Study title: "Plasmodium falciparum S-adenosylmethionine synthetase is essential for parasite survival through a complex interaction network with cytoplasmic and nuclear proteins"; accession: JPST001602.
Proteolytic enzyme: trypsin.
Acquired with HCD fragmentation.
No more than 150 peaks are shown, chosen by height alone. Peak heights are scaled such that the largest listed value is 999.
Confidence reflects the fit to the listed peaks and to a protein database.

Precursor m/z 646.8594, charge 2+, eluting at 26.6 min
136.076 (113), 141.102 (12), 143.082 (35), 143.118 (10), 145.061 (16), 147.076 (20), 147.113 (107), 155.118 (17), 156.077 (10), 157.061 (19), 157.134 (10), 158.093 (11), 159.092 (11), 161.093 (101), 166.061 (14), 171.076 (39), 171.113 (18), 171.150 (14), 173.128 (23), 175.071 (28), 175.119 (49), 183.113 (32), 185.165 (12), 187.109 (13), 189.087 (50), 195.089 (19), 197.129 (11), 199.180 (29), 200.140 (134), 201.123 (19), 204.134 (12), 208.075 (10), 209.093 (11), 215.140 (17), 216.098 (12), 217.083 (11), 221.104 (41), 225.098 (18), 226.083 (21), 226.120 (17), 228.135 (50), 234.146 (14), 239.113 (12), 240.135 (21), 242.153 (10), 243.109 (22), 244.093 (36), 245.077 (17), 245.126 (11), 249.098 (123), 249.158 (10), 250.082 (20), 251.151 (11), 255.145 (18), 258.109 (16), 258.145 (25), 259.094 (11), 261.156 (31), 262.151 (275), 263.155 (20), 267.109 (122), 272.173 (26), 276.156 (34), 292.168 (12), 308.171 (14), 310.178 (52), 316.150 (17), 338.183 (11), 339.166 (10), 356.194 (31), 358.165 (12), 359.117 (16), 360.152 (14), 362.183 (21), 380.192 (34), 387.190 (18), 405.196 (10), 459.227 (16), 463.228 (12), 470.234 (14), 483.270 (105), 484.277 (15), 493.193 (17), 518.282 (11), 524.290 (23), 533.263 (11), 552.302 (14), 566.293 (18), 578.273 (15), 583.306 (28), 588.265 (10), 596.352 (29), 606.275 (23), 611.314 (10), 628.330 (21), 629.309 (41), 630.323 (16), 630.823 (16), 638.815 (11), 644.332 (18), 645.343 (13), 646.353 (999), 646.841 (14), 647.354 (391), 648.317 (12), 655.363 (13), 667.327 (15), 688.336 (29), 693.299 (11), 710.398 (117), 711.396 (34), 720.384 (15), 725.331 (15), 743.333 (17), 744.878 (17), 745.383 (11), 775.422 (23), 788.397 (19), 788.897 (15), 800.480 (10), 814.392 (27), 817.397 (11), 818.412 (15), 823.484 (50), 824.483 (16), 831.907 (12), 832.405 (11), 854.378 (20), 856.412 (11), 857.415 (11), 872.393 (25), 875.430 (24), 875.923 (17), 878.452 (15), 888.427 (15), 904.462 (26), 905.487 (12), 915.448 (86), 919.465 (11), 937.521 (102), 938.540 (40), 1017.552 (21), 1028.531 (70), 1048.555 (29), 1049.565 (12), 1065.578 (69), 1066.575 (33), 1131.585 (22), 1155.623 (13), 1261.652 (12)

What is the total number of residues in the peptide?
Residue count: 11.

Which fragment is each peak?
175.119: y1 +R; 272.173: y2 +P; 483.270: y4 +PN; 596.352: y5 +L; 710.398: y6 +N; 823.484: y7 +I; 937.521: y8 +N; 1065.578: y9 +Q; 228.135: b2 +NL; 356.194: b3 +Q; 470.234: b4 +N; 158.093: y1-NH3; 255.145: y2-NH3; 1048.555: y9-NH3; 338.183: b3-H2O; 339.166: b3-NH3; 566.293: b5-NH3; 200.140: a2; 484.277: y4+i; 711.396: y6+i; 824.483: y7+i; 1049.565: y9-NH3+i; 1066.575: y9+i

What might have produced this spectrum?
NLQNINLPNPR
Assignment confidence: 99%
Probably mixed in: TSSSSLDENLEKEIEEK/3 at m/z 646.65, with 147.113: y1; 189.087: b2; 276.156: y2; 405.196: y3; 518.282: y4; 775.422: y6; 904.462: y7; 1017.552: y8